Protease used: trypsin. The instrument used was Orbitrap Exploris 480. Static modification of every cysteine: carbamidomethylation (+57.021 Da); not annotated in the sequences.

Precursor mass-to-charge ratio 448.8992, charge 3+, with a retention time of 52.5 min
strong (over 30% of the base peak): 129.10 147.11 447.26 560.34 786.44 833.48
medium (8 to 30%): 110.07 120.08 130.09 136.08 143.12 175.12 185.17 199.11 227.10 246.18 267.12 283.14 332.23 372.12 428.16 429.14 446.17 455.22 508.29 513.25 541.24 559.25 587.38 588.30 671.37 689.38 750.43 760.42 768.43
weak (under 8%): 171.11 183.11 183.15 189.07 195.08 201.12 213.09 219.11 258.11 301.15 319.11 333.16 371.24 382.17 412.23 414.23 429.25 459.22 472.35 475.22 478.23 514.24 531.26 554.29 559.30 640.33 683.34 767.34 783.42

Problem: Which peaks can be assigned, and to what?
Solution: 147.11 -> y1 +K, 332.23 -> y3 +GK, 447.26 -> y4 +N[Deamidated], 560.34 -> y5 +L, 689.38 -> y6 +E, 786.44 -> y7 +P, 258.11 -> b2 +QE, 446.17 -> b4 +MG, 559.25 -> b5 +L, 129.10 -> y1-H2O, 130.09 -> y1-NH3, 429.25 -> y4-H2O, 671.37 -> y6-H2O, 768.43 -> y7-H2O, 372.12 -> b3-NH3, 428.16 -> b4-H2O, 429.14 -> b4-NH3, 541.24 -> b5-H2O, 767.34 -> b7-H2O, 531.26 -> a5, 143.12 -> internal GL-CO, 171.11 -> internal GL, 189.07 -> internal MG, 199.11 -> internal PE-CO, 227.10 -> internal PE, 301.15 -> internal N[Deamidated]GK, 414.23 -> internal LN[Deamidated]GK, 640.33 -> internal PELN[Deamidated]GK

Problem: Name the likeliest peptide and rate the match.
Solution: QEMGLPELN[Deamidated]GKK (prob. 98%)

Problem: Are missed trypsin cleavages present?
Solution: 1, located after K11.

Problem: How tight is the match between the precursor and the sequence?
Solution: The theoretical m/z is 448.8991, which gives an error of +0.2 ppm.

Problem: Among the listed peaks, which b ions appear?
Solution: b2, b4 and b5.

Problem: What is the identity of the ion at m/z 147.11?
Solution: The ion y1 accounts for m/z 147.11: the last residue (K), charge 1+.